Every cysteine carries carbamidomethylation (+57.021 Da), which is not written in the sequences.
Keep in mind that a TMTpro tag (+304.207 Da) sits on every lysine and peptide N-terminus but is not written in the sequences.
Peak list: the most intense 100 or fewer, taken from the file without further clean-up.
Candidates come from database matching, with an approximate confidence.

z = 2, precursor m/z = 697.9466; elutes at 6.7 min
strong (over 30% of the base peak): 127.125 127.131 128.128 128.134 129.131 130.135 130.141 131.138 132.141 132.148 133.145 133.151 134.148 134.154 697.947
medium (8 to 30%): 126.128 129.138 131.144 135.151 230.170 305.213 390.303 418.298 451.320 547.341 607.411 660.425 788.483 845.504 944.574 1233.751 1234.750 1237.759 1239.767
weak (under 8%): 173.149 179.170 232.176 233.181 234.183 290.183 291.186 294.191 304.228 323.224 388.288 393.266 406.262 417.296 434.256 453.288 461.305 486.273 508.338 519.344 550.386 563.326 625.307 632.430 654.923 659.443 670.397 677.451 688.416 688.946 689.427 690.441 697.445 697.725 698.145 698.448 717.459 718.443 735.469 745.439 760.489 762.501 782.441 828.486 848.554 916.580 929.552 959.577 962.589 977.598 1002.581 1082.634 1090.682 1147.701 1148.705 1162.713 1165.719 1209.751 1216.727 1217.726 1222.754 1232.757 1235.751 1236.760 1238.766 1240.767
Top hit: LELQGVK (99%)
Modifications: only the fixed ones; Molecular formula: C51[13C]14H113N11[15N]4O17; Monoisotopic mass: 1393.8790 Da; Precursor mass error: -0.2 ppm; Bond coverage: 6 of 6; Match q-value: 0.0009; Organism: Homo sapiens
Peak identities: reporter ion = 126.128, reporter ion = 127.125, reporter ion = 127.131, reporter ion = 128.128, reporter ion = 128.134, reporter ion = 129.131, reporter ion = 129.138, reporter ion = 130.135, reporter ion = 130.141, reporter ion = 131.138, reporter ion = 131.144, reporter ion = 132.141, reporter ion = 132.148, reporter ion = 133.145, reporter ion = 133.151, reporter ion = 134.148, reporter ion = 134.154, reporter ion = 135.151, intact tag = 305.213, a_1 = 390.303, b_1 = 418.298, y_1 = 451.320, a_2 = 519.344, b_2 = 547.341, y_2 = 550.386, y_3 = 607.411, a_3 = 632.430, b_3 = 660.425, precursor-H2O++ = 688.946, precursor-NH3++ = 689.427, precursor++ = 697.947, precursor++ 13C = 698.448, y_4-H2O = 717.459, y_4-NH3 = 718.443, y_4 = 735.469, a_4 = 760.489, b_4 = 788.483, b_5-NH3 = 828.486, b_5 = 845.504, y_5 = 848.554, a_6 = 916.580, b_6 = 944.574, y_6-H2O = 959.577, y_6 = 977.598

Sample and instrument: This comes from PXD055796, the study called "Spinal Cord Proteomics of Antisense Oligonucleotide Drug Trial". The sample under study is from Homo sapiens. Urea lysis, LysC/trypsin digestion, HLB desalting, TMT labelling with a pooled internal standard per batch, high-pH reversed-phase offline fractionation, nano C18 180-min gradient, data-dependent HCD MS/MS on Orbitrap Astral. The sample: run type: fraction series; material: spinal cord tissue; extract: high-pH reversed-phase peptide fraction; fraction: 05. The digest was prepared with trypsin. Instrument = Orbitrap Astral; fragmentation = HCD.